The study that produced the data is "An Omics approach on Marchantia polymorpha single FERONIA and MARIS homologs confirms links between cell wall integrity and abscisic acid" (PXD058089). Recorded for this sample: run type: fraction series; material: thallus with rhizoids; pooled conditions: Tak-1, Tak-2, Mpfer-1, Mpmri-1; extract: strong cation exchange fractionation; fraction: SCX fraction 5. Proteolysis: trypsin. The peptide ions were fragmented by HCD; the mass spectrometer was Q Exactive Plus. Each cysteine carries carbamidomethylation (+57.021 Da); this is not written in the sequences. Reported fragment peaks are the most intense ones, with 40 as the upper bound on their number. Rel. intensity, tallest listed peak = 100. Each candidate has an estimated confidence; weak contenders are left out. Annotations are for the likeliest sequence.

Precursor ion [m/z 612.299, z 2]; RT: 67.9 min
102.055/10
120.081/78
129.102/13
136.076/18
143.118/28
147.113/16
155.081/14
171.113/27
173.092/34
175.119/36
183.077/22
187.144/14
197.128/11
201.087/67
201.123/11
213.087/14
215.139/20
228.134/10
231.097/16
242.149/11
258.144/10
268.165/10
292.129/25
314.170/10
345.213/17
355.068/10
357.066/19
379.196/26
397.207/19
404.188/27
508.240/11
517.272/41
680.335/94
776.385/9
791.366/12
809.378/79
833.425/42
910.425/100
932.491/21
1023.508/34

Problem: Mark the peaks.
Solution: [(175.12, "y1"), (404.19, "y3"), (517.27, "y4"), (680.34, "y5"), (809.38, "y6"), (910.43, "y7"), (1023.51, "y8"), (201.09, "b2"), (314.17, "b3"), (791.37, "y6-H2O"), (183.08, "b2-H2O"), (397.21, "b4-H2O"), (102.06, "a1"), (173.09, "a2"), (187.14, "internal-LT-CO"), (197.13, "internal-LT-H2O"), (213.09, "internal-TE-H2O"), (215.14, "internal-LT"), (228.13, "internal-LN"), (231.10, "internal-TE"), (136.08, "Imm-Y")]

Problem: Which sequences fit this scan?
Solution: EALTEYLNDR, 0.99

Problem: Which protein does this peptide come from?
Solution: Stress-response A/B barrel domain-containing protein (AXG93_2931s1700, A0A176VXP8), residues 65 to 74 (shared; other genes: 1).

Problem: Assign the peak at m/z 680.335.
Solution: At m/z 680.335: y5, corresponding to the last 5 residues (YLNDR), charge 1+.